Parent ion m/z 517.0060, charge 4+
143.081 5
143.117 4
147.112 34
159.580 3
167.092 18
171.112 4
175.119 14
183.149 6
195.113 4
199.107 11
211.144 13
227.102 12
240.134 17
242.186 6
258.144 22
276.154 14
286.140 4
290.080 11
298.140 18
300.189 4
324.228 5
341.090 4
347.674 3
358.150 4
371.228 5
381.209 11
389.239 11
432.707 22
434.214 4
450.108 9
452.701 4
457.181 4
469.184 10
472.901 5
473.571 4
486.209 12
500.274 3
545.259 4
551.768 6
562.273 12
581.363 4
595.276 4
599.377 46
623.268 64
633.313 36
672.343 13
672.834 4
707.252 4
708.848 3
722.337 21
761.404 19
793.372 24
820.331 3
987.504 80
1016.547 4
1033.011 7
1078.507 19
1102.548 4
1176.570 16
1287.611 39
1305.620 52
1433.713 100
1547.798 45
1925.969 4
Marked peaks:
- y1, 175.119
- y3, 434.214
- y4, 562.273
- y5, 633.313
- y6, 761.404
- y6++, 381.209
- y8, 987.504
- y9++, 551.768
- y12++, 672.343
- b2, 358.150
- b3, 486.209
- b4, 623.268
- b5, 722.337
- b6, 793.372
- b7++, 432.707
- b9, 1078.507
- b3-NH3, 469.184
- a1, 167.092
- a4, 595.276
- p++, 1033.011
- int AA, 143.081
- int VA-CO, 143.117
- int VA, 171.112
- int PE-CO, 199.107
- int PE, 227.102
- int EK-H2O, 240.134
- int EK, 258.144
- int AVD, 286.140
Rank 1: (cam)-HYQHVAAVDPEKAQQMR (prob. 50%); else H(cam)YQHVAAVDPEKAQQMR (prob. 20%)
Precursor neutral mass: 2063.995 Da

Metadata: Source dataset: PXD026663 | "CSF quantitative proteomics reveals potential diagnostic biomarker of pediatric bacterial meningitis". This one is from Homo sapiens. The sample: material: cerebrospinal fluid. The digest was prepared with trypsin. These spectra were measured on Q Exactive. Multiply charged fragments may be listed at their singly charged m/z, since the data were charge-deconvoluted.